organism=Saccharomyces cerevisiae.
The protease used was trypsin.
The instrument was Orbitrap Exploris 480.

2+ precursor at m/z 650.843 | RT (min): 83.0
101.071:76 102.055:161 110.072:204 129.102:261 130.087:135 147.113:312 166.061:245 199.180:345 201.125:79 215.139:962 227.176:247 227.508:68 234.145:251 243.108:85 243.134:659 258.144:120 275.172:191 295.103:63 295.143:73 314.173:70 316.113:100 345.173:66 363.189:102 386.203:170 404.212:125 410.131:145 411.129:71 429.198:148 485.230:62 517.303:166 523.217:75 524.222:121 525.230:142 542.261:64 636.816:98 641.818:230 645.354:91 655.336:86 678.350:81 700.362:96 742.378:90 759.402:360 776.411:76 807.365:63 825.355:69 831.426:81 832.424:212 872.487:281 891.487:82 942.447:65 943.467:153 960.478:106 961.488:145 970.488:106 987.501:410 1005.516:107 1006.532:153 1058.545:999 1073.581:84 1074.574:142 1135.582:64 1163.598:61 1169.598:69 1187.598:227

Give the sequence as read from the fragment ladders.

The neutral mass of the precursor (m/z 650.843, 2+) is 1299.671 Da.

y fragments, read from the C-terminus, starting with one water and one proton (19.018):
y1 147.113: +128.095 = K
y2 275.172: +128.059 = Q
y3 404.212: +129.040 = E
y4 517.303: +113.091 = L/I
y5 645.354: +128.051 = Q
y6 759.402: +114.048 = N
y7 872.487: +113.085 = L/I
y8 987.501: +115.014 = D
y9 1058.545: +71.044 = A
y10 1187.598: +129.053 = E
Step from the last y ion to MH+: 113.08 = L/I

b fragments, read from the N-terminus, starting with one proton (1.007):
b2 243.134: +242.127 = possibly E + L/I, or K + N
b3 314.173: +71.039 = A
b4 429.198: +115.025 = D

Matched to LEADLNQLEQK, 1299.667 Da calc. These steps cannot tell L from I.

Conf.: high
Assigned peaks:
101.071 immonium Q
102.055 immonium E
129.102 y1-H2O+
130.087 y1-NH3+
147.113 y1+
215.139 a2+
243.108 internal-NQ
243.134 b2+
258.144 y2-NH3+
275.172 y2+
314.173 b3+
316.113 internal-EAD
386.203 y3-H2O+
404.212 y3+
429.198 b4+
517.303 y4+
645.354 y5+
742.378 y6-NH3+
759.402 y6+
872.487 y7+
970.488 y8-NH3+
987.501 y8+
1058.545 y9+
1169.598 y10-H2O+
1187.598 y10+